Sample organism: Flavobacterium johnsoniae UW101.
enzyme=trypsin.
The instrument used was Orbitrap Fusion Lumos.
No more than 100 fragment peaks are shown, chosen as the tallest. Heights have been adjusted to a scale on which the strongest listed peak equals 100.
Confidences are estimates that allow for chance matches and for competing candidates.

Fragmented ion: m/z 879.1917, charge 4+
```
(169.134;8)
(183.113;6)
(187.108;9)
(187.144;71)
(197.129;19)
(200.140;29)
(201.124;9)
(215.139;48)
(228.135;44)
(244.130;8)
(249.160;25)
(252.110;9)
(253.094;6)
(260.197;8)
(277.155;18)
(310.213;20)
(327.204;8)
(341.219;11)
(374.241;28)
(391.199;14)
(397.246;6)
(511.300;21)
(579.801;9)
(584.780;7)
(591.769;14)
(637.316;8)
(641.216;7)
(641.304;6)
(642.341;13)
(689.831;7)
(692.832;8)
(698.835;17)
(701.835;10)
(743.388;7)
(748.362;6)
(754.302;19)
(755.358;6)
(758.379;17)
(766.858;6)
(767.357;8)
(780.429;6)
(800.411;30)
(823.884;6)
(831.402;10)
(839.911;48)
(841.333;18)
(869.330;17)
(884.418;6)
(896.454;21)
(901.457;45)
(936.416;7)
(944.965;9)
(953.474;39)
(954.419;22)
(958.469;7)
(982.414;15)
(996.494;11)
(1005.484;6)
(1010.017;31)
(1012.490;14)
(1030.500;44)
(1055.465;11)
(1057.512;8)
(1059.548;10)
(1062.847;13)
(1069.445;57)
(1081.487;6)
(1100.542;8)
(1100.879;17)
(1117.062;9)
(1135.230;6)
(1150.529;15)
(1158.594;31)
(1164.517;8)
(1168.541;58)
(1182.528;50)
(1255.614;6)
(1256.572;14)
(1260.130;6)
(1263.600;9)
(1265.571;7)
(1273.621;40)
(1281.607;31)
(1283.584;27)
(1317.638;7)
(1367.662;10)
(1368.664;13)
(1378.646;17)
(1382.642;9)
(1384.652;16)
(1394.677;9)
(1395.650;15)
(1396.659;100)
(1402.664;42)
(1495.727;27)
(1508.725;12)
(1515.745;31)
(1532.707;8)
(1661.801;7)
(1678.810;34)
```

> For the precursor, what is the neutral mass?
The value is 3512.738 Da, the product of (m/z − 1.00728) and 4.

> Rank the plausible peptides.
LTISIDHTDGDLDVLNIYLEDKETGTMHNLK
P(correct): 0.99

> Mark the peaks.
183.113 → int(IS-H2O)
187.144 → a2
197.129 → b2-H2O
200.140 → int(LN-CO)
201.124 → int(IS)
215.139 → b2
228.135 → int(LN)
244.130 → int(DK)
249.160 → int(IY-CO)
252.110 → int(HN)
253.094 → int(DH)
260.197 → y2
277.155 → int(IY)
310.213 → b3-H2O
327.204 → int(VLN)
341.219 → int(LNI)
374.241 → y3
391.199 → int(NIY)
397.246 → b4-H2O
511.300 → y4
579.801 → y10²⁺
584.780 → b11²⁺
637.316 → y11²⁺
642.341 → y5
689.831 → b13-H2O²⁺
692.832 → y12-H2O²⁺
698.835 → b13²⁺
701.835 → y12²⁺
743.388 → y6
748.362 → b14²⁺
758.379 → y13²⁺
780.429 → b7
800.411 → y7
831.402 → y14-NH3²⁺
839.911 → y14²⁺
896.454 → y15²⁺
901.457 → y8
944.965 → y16-NH3²⁺
953.474 → y16²⁺
996.494 → b9
1010.017 → y17²⁺
1012.490 → y9-H2O
1030.500 → y9
1059.548 → y18²⁺
1062.847 → y28³⁺
1100.542 → y29³⁺
1100.879 → y29³⁺+i
1117.062 → y19²⁺
1150.529 → b11-H2O
1158.594 → y10
1168.541 → b11
1255.614 → y11-H2O
1273.621 → y11
1367.662 → y24²⁺
1368.664 → a13
1378.646 → b13-H2O
1384.652 → y12-H2O
1396.659 → b13
1402.664 → y12
1495.727 → b14
1515.745 → y13
1678.810 → y14

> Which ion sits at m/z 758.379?
Peak at m/z 758.379, assigned y13²⁺: the last 13 residues (LEDKETGTMHNLK), charge 2+.

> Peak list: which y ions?
y2, y3, y4, y5, y6, y7, y8, y9, y10, y11, y12, y13, y14, y15, y16, y17, y18, y19, y24, y28 and y29.